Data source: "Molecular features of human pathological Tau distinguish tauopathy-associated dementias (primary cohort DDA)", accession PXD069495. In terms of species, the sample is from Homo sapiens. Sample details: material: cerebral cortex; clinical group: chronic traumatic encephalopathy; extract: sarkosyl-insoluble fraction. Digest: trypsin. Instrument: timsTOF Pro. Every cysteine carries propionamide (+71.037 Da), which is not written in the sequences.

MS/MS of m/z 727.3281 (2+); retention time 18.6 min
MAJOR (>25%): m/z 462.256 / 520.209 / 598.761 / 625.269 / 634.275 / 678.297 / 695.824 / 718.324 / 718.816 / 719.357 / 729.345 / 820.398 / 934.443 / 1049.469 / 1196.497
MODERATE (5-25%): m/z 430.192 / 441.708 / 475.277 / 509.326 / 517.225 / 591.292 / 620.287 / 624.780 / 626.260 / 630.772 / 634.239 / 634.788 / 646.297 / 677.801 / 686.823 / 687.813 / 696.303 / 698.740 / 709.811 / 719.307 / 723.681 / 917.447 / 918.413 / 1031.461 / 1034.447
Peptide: VSAM(ox)DNTQEN(deam)SLK
Confidence: 95%
Modifications: oxidation on M4 and deamidation on N10
Molecular formula: C57H96N16O26S
Theoretical neutral mass: 1452.6402 Da
Precursor mass error: +1.0 ppm
Explained intensity: 57%
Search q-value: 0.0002
Organism: Homo sapiens
Neutral mass: 1452.642 Da
Interpreted peaks:
- 462.256: y4
- 520.209: b5
- 591.292: y5
- 598.761: y10^2+
- 625.269: y11-H2O^2+
- 634.239: b6
- 634.275: y11^2+
- 677.801: y12^2+
- 718.324: p-H2O^2+
- 718.816: p-NH3^2+
- 719.357: y6
- 820.398: y7
- 934.443: y8
- 1031.461: y9-H2O
- 1049.469: y9
- 1196.497: y10